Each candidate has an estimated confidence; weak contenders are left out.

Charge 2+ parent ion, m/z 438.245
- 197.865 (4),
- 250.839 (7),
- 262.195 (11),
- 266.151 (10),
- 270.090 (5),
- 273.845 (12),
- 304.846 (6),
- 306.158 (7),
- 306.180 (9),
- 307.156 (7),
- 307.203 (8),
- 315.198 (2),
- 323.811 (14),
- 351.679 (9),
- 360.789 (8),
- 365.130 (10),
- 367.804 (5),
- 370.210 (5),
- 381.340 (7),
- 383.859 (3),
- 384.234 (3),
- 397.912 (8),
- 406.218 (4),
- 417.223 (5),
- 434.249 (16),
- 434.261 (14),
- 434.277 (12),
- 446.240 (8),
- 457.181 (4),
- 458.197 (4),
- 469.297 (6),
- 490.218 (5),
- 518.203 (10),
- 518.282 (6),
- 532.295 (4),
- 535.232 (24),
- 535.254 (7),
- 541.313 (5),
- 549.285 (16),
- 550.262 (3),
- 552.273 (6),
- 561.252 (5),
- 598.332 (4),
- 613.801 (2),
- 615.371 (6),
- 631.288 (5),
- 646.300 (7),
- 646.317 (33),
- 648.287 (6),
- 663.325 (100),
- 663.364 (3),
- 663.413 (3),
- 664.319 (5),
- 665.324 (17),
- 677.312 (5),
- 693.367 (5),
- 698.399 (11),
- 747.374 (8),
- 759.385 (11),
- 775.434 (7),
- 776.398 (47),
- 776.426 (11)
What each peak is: {"417.223": "y3-NH3", "434.249": "y3", "549.285": "y4", "646.300": "y5-NH3", "663.325": "y5", "759.385": "y6-NH3", "776.398": "y6"}
Shortlist:
1. VINDMRK, 0.98
Bonds covered: 4 of 6
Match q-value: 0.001
Taxon: Brucella abortus

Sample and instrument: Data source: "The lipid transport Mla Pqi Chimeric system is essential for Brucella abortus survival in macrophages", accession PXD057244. Sample organism: Brucella abortus. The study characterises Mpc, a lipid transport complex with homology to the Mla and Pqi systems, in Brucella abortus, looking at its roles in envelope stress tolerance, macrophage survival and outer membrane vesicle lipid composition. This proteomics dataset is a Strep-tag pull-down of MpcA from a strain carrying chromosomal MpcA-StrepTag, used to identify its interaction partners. Experimental condition: material: cell lysate; extract: Strep-tag affinity pull-down of MpcA (MagStrep XT beads). enzyme=trypsin. The experiment used timsTOF Pro as its mass spectrometer.